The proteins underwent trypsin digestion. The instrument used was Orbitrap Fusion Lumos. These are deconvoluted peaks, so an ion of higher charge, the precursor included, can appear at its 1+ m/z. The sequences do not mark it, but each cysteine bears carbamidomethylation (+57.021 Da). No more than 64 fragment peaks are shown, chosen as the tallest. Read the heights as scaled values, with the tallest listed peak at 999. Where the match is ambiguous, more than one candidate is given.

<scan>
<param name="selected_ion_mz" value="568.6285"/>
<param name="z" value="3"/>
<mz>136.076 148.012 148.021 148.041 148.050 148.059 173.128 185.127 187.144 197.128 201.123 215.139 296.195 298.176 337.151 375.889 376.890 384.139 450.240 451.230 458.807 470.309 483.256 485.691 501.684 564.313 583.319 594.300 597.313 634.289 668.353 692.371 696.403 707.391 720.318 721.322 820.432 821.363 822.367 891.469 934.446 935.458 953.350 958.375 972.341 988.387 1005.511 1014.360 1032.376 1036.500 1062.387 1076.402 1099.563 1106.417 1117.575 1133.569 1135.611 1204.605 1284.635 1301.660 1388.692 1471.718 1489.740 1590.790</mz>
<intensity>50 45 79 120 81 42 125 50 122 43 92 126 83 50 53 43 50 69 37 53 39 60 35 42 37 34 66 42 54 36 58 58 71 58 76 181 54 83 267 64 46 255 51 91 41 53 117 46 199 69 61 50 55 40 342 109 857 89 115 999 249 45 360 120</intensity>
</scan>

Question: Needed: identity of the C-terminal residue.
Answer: Arginine (R)

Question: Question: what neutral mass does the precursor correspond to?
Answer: 1702.864 Da. Working: subtract the proton mass 1.00728 from the m/z, then multiply by 3.

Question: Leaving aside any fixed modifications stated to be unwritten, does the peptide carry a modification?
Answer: Affirmative: a heavy SILAC label on R15.

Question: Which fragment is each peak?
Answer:
185.13	y1
451.23	y3
564.31	y4
692.37	y5
820.43	y6
891.47	y7
1005.51	y8
1133.57	y9
1204.61	y10
1301.66	y11
1388.69	y12
1489.74	y13
1590.79	y14
215.14	b2
594.30	y10-NH3^2
1284.64	y11-NH3
1471.72	y13-H2O
197.13	b2-H2O
298.18	b3-H2O
187.14	a2

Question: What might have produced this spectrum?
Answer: LTTSPAQNAQQLHER[Label:13C(6)15N(4)] (prob. 99%)

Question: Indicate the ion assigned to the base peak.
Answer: mz=1301.660; ion=y11; description=the last 11 residues (PAQNAQQLHER), charge 1+

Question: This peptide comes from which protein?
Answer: Engulfment and cell motility protein 1 (ELMO1, Q92556), residues 77 to 91.

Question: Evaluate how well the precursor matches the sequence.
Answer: Against the calculated m/z of 568.6281, the error is +0.6 ppm.